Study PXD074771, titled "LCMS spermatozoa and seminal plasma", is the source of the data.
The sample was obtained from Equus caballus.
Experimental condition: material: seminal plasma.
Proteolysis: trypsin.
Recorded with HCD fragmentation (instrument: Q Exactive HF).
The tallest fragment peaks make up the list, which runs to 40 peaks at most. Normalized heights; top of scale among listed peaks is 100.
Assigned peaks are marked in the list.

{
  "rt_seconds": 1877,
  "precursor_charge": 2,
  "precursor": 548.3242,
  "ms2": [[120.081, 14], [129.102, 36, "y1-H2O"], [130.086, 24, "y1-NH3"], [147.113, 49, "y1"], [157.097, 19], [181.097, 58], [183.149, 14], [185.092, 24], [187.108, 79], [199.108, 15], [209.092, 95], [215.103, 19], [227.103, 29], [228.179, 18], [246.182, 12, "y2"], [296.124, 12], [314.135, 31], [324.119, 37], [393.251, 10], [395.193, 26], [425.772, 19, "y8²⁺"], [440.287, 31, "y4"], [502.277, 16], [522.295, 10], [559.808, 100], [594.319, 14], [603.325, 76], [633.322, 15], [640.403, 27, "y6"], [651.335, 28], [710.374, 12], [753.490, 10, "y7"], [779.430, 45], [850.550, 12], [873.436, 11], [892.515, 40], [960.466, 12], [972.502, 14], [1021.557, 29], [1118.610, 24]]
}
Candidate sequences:
  ASSPISLPPVK (prob. 99%)
Chemical formula: C50H86N12O15 | Monoisotopic mass: 1094.6336 Da | Intensity explained: 18% | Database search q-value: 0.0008 | Protein: Legumain (LGMN, F6QSX9) | Position in protein: 301-311 | Species: Equus caballus | Residues whose order the peaks leave open: A1-S3, S6-L7
Likely also present: EPDVSPEIKEEFVK (3+), giving 227.10 [b2], 393.25 [y3], 522.30 [y4], 651.34 [y5], 779.43 [y6], 892.52 [y7], 1021.56 [y8], 1118.61 [y9]